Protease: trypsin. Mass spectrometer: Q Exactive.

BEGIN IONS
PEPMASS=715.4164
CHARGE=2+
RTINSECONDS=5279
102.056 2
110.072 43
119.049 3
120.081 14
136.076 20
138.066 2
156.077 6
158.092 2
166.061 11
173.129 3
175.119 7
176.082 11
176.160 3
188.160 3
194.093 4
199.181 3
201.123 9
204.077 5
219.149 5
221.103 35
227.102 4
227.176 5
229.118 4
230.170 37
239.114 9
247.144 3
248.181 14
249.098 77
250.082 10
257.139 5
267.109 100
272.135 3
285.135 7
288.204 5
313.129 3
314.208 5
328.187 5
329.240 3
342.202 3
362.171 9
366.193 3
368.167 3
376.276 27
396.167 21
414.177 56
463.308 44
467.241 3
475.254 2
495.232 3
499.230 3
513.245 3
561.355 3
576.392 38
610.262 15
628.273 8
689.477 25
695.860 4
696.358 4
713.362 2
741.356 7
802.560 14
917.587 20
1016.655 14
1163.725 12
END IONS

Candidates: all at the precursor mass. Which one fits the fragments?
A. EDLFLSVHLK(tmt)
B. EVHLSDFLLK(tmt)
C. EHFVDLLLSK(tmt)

C, that is, EHFVDLLLSK(tmt).

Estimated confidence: very strong, 99%
Peak annotations: y1 376.28 | y2 463.31 | y3 576.39 | y4 689.48 | y5 802.56 | y6 917.59 | y7 1016.66 | y8 1163.73 | b2 267.11 | b3 414.18 | b4 513.25 | b5 628.27 | b6 741.36 | b2-H2O 249.10 | b3-H2O 396.17 | b4-H2O 495.23 | b5-H2O 610.26 | a1 102.06 | a2 239.11 | a6 713.36 | LS-CO internal 173.13 | LL-CO internal 199.18 | LS internal 201.12 | FV-CO internal 219.15 | LL internal 227.18 | DL internal 229.12 | FV internal 247.14 | HF-CO internal 257.14 | HF internal 285.14 | LLS internal 314.21 | VDL internal 328.19 | DLL internal 342.20 | FVD internal 362.17 | FVDL internal 475.25 | HFVD internal 499.23 | imm. H 110.07 | imm. F 120.08 | intact tag 230.17